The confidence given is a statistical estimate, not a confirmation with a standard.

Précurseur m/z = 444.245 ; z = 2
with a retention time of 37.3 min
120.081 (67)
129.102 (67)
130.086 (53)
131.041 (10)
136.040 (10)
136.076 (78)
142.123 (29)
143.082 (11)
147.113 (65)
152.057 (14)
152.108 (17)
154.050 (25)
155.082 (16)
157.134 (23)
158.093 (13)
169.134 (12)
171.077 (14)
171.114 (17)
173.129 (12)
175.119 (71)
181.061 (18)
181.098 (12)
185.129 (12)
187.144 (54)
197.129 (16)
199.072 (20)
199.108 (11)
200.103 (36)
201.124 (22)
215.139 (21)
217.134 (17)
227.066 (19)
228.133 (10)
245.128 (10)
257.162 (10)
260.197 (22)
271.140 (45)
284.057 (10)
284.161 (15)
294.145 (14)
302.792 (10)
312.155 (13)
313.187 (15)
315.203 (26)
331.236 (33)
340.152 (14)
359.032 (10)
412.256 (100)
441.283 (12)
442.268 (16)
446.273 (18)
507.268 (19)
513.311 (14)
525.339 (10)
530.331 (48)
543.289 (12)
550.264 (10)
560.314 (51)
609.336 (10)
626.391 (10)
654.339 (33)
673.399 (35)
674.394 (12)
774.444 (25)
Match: EDIAQALK (prob. 0.95)
Modifications: none
Chemical formula: C38H66N10O14
Theoretical neutral mass: 886.4760 Da
Share of listed intensity explained: 24%
Backbone bonds with an ion: 4 of 7
From protein: Ribonuclease R (rnr, B4F273)
Species: Proteus mirabilis
Neutral mass: 886.475 Da
Ions assigned: 129.102 is y1-H2O; 147.113 is y1; 130.086 is y1-NH3; 530.331 is y5; 331.236 is y3; 260.197 is y2; 227.066 is b2-H2O; 442.268 is y4-NH3; 513.311 is y5-NH3; 340.152 is b3-H2O; 441.283 is y4-H2O; 626.391 is y6-NH3
Another precursor seems to contribute: LTINATVR [z=2] - 175.119 is y1; 215.139 is b2; 446.273 is y4; 560.314 is y5; 673.399 is y6; 774.444 is y7

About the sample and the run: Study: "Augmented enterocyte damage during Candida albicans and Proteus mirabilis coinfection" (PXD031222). Organisms in this study: Candida albicans and Proteus mirabilis HI4320. Sample details: strain: HI4320; medium: KBM cell culture medium; treatment: none (unconditioned medium); time: 5 h. Digestion enzyme: trypsin. The mass spectrometer used for acquisition was Q Exactive HF.